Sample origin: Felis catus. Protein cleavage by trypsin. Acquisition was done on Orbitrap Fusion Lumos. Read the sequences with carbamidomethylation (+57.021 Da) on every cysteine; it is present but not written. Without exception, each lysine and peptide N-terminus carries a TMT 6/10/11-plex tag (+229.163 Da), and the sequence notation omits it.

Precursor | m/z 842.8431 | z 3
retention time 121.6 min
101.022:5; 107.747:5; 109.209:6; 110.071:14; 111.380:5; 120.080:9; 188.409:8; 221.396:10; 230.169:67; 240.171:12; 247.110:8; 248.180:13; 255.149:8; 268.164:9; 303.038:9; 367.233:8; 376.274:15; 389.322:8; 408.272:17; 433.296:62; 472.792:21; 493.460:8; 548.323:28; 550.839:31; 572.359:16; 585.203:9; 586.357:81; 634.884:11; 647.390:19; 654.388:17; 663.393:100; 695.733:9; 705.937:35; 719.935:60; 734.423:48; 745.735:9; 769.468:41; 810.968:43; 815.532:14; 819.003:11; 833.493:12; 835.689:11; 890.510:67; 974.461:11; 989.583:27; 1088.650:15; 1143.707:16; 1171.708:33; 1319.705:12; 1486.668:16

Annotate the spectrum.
{"376.27": "y1 +K", "433.30": "y2 +G", "548.32": "y3 +D", "647.39": "y4 +V", "734.42": "y5 +S", "833.49": "y6 +V", "890.51": "y7 +G", "989.58": "y8 +V", "1088.65": "y9 +V", "815.53": "b3 +IKD", "408.27": "b3++", "472.79": "b4++ +E", "550.84": "b6++ +VG", "1171.71": "b7 +A", "586.36": "b7++", "634.88": "b8++ +P", "663.39": "b9++ +G", "719.94": "b10++ +I", "769.47": "b11++ +V", "819.00": "b12++ +V", "654.39": "b9-H2O++", "1143.71": "a7", "268.16": "internal-PGI", "367.23": "internal-PGIV", "230.17": "tag ion"}

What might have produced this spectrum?
IKDEVGAPGIVVGVSVDGK
Certainty: high

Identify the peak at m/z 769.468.
Assignment for m/z 769.468: b11++, i.e. the first 11 residues (IKDEVGAPGIV), charge 2+.

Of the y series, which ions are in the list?
y1, y2, y3, y4, y5, y6, y7, y8 and y9.

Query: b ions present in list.
b3, b4, b6, b7, b8, b9, b10, b11 and b12.

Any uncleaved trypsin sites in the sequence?
Number missed: 1, directly after K2.